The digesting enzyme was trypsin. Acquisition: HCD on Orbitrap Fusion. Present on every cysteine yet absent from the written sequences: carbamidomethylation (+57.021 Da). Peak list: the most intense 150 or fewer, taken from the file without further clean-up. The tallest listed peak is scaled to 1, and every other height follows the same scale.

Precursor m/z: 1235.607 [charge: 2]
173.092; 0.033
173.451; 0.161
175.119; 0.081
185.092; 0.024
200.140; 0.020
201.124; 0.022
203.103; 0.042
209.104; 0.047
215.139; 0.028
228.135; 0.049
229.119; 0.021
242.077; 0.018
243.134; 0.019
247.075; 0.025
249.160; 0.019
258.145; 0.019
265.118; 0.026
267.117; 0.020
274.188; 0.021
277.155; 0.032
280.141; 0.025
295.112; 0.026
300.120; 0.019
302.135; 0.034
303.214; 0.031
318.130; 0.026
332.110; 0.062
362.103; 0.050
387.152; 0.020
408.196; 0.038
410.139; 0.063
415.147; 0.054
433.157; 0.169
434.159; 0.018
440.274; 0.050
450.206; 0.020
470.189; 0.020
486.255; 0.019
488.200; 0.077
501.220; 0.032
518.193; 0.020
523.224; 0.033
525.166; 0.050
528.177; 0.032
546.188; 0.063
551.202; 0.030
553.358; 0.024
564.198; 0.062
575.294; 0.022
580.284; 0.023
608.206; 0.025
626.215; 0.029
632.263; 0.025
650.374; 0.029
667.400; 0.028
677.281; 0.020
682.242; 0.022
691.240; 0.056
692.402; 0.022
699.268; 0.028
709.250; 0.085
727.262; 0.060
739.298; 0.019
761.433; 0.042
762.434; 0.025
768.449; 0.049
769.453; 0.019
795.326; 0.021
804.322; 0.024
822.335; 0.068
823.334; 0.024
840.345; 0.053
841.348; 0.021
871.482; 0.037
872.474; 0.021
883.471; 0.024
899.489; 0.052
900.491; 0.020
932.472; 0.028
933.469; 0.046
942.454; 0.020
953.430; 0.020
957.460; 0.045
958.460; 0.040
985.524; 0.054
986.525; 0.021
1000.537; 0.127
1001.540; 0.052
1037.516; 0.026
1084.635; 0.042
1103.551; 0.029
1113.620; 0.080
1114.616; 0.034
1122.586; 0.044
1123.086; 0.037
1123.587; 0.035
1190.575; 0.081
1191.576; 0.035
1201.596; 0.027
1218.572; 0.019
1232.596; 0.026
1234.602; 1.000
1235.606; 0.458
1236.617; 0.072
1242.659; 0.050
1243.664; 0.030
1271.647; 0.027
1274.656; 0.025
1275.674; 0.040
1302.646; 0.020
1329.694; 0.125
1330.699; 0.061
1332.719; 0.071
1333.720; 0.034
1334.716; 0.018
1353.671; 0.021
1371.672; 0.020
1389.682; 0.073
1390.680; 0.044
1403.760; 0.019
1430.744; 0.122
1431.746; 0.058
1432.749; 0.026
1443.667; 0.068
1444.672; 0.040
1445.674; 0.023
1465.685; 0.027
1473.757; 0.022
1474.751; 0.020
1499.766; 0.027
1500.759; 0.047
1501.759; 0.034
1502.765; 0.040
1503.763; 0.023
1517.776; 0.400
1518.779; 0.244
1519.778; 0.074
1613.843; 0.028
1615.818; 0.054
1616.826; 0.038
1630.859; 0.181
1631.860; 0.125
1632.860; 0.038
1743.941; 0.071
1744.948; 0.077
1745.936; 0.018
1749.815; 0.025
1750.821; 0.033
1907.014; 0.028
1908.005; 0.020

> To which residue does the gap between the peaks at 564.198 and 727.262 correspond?
They sit 163.064 apart, and that matches tyrosine (Y) (residue mass 163.063).

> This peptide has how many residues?
It has 21 residues.

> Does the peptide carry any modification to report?
No, none to report.

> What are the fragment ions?
y(2) +RK at 303.214 | y(3) +H at 440.274 | y(4) +I at 553.358 | y(5) +N at 667.400 | y(6) +T at 768.449 | y(7) +M at 899.489 | y(8) +T at 1000.537 | y(9) +I at 1113.620 | y(10) +E at 1242.659 | y(11) +S at 1329.694 | y(12) +T at 1430.744 | y(13) +S at 1517.776 | y(14) +I at 1630.859 | y(15) +L at 1743.941 | y(15)^2+ at 872.474 | y(16) +Y at 1907.014 | b(2) +TT at 203.103 | b(3) +D at 318.130 | b(4) +D at 433.157 | b(5) +M at 564.198 | b(6) +Y at 727.262 | b(7) +L at 840.345 | b(8) +I at 953.430 | y(5)-17 at 650.374 | y(13)-18 at 1499.766 | y(13)-17 at 1500.759 | y(14)-17 at 1613.843 | b(2)-18 at 185.092 | b(3)-18 at 300.120 | b(4)-18 at 415.147 | b(5)-18 at 546.188 | b(6)-18 at 709.250 | b(7)-18 at 822.335 | a(6) at 699.268 | prec^2+ at 1235.606 | internal NI-28 at 200.140 | internal IS at 201.124 | internal IT at 215.139 | internal NI at 228.135 | internal EI at 243.134 | internal DM at 247.075 | internal YL-28 at 249.160 | internal MY-28 at 267.117 | internal YL at 277.155 | internal MY at 295.112 | internal TDD at 332.110 | internal DDM at 362.103 | internal MYL at 408.196 | internal DMY at 410.139 | internal DMYL at 523.224 | internal DDMY at 525.166 | b(4) isotope at 434.159 | y(6) isotope at 769.453 | b(7)-18 isotope at 823.334 | b(7) isotope at 841.348 | y(7) isotope at 900.491 | y(8) isotope at 1001.540 | y(9) isotope at 1114.616 | y(10) isotope at 1243.664 | y(11) isotope at 1330.699 | y(12) isotope at 1431.746 | y(12) 2nd isotope at 1432.749 | y(13)-17 isotope at 1501.759 | y(13)-17 2nd isotope at 1502.765 | y(13)-17 3rd isotope at 1503.763 | y(13) isotope at 1518.779 | y(13) 2nd isotope at 1519.778 | y(14) isotope at 1631.860 | y(14) 2nd isotope at 1632.860 | y(15) isotope at 1744.948 | y(16) isotope at 1908.005

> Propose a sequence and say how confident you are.
TTDDMYLISTSEITMTNIHRK (near certain)

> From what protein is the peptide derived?
Serine--tRNA ligase (serS, Q8RH11), residues 220 to 240.

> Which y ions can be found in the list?
y2, y3, y4, y5, y6, y7, y8, y9, y10, y11, y12, y13, y14, y15 and y16.

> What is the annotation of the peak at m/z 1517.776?
The ion observed at m/z 1517.776 is y(13). It represents the last 13 residues (STSEITMTNIHRK), charge 1+.

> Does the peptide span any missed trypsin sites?
1 altogether: after R20.